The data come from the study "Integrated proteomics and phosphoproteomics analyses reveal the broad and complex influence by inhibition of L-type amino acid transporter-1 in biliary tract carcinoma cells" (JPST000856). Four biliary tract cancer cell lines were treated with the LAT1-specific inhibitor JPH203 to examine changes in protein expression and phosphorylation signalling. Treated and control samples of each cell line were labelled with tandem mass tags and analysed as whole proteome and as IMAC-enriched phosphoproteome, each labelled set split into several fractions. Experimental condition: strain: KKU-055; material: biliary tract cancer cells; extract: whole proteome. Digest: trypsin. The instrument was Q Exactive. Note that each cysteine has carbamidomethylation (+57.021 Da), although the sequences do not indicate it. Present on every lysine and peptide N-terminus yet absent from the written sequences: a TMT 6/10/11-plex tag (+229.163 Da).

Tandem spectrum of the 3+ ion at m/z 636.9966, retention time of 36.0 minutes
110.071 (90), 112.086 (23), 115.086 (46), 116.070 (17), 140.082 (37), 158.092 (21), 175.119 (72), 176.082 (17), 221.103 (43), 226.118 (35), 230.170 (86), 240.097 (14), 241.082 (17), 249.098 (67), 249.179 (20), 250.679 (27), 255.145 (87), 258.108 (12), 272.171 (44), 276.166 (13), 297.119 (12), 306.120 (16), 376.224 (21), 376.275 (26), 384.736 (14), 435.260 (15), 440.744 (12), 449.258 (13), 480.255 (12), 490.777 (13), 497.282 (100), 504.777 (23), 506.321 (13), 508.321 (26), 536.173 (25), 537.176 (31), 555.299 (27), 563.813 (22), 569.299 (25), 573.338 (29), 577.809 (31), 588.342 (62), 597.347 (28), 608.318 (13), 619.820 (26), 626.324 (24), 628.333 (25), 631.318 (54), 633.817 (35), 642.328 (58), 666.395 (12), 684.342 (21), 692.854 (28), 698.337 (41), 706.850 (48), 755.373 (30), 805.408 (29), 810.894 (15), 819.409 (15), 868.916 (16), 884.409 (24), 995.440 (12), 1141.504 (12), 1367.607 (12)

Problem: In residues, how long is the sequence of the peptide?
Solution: It contains 13 residues.

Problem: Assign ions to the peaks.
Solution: 175.119 y1 +R; 272.171 y2 +P; 497.282 y4 +PQ; 626.324 y5 +E; 755.373 y6 +E; 884.409 y7 +E; 1141.504 y9 +EQ; 1367.607 y11 +PE; 384.736 b4(2+); 449.258 b5(2+) +E; 577.809 b7(2+) +QE; 642.328 b8(2+) +E; 706.850 b9(2+) +E; 819.409 b11(2+) +PQ; 158.092 y1-17; 255.145 y2-17; 480.255 y4-17; 608.318 y5-18; 995.440 y8-17; 376.224 b4-17(2+); 440.744 b5-17(2+); 504.777 b6-17(2+); 569.299 b7-17(2+); 633.817 b8-17(2+); 698.337 b9-17(2+); 810.894 b11-17(2+); 631.318 prec-17(3+); 226.118 int. PQ; 240.097 int. EQ-18; 258.108 int. EQ; 112.086 immonium R-17; 230.170 whole tag

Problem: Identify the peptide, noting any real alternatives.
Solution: RRPEEQEEEPQPR
P(correct): 0.99